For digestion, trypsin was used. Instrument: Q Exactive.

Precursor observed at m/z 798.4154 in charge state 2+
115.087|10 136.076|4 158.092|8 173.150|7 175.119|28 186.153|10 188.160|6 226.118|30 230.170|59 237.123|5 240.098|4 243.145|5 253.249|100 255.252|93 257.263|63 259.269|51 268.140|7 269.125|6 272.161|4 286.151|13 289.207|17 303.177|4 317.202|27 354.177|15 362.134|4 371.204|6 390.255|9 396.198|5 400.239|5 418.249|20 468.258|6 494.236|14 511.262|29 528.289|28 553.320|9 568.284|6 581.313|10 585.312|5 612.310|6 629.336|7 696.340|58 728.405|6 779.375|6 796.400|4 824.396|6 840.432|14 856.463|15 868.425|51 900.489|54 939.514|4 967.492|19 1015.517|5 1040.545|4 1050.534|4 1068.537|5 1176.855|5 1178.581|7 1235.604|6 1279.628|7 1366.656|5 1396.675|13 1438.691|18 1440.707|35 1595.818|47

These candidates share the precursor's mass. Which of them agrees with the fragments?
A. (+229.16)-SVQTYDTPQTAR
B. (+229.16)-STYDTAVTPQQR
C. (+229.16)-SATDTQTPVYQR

The answer is B. b and y ions matched: 3 for A, 16 for B and 4 for C.

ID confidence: firm
What each peak is: Imm-Y = 136.08, y1-NH3 = 158.09, y1 = 175.12, cleaved tag = 230.17, int TAV = 272.16, y2-NH3 = 286.15, a1 = 289.21, y2 = 303.18, b1 = 317.20, int PQQ = 354.18, a2 = 390.26, b2-H2O = 400.24, b2 = 418.25, y4-NH3 = 511.26, y4 = 528.29, a3 = 553.32, b3 = 581.31, y5-NH3 = 612.31, y5 = 629.34, b4 = 696.34, y6 = 728.41, b5-H2O = 779.38, a6 = 840.43, b6 = 868.43, y8 = 900.49, b7 = 967.49, y9 = 1015.52, a8 = 1040.55, b8-H2O = 1050.53, b8 = 1068.54, y10 = 1178.58, y11 = 1279.63, p = 1595.82